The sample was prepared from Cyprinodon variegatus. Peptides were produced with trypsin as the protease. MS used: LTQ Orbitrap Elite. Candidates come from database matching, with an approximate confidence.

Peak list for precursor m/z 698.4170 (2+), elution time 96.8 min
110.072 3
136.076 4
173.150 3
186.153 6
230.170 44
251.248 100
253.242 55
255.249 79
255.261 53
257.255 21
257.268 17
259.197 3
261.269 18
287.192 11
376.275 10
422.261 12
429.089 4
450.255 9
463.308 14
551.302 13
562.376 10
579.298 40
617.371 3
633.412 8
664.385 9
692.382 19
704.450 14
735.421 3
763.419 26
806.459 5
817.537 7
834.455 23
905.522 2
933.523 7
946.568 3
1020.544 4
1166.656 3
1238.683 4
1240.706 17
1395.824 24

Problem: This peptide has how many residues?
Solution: Its length is 9 residues.

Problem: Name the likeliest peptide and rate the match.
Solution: [TMT6plex]-GYEIAAVSK[TMT6plex]
ID confidence: 99%

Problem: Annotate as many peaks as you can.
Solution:
136.08: immonium Y
230.17: tag ion
259.20: a1
287.19: b1
376.28: y1
422.26: a2
450.26: b2
463.31: y2
551.30: a3
562.38: y3
579.30: b3
633.41: y4
664.39: a4
692.38: b4
704.45: y5
735.42: a5
763.42: b5
806.46: a6
817.54: y6
834.46: b6
905.52: a7
933.52: b7
946.57: y7
1395.82: p

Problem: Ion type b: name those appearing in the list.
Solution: b1, b2, b3, b4, b5, b6 and b7.

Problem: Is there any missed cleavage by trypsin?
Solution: None present.